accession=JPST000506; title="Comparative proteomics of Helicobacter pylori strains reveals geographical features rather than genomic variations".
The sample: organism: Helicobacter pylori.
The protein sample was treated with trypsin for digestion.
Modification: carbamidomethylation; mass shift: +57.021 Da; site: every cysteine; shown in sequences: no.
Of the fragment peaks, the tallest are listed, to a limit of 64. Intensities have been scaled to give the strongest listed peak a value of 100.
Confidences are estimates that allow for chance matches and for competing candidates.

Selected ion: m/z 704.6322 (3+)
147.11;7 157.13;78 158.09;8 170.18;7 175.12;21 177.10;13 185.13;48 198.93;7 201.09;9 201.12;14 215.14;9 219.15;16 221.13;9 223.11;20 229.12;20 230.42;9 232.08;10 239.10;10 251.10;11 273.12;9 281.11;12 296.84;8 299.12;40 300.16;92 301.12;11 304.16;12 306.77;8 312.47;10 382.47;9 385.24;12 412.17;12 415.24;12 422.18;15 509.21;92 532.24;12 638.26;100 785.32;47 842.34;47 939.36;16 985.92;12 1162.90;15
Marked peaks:
m/z 175.12: y1
m/z 422.18: y3
m/z 509.21: y4
m/z 638.26: y5
m/z 785.32: y6
m/z 842.34: y7
m/z 185.13: b2
m/z 300.16: b3
m/z 158.09: y1-NH3
m/z 939.36: y8-NH3
m/z 157.13: a2
m/z 201.12: int(LD-CO)
m/z 223.11: int(SY-CO)
m/z 229.12: int(LD)
m/z 232.08: int(AC)
m/z 251.10: int(SY)
Shortlist:
1) ALDLFSYACDNGFESSCR | strong, 90%
PTMs: only the fixed ones; Elemental formula: C89H130N24O32S2; Calculated mass: 2110.8724 Da; Explained intensity: 69%; Precursor neutral mass: 2110.875 Da; Residues the ladder does not order: A1-L2, L4-N11, S16-C17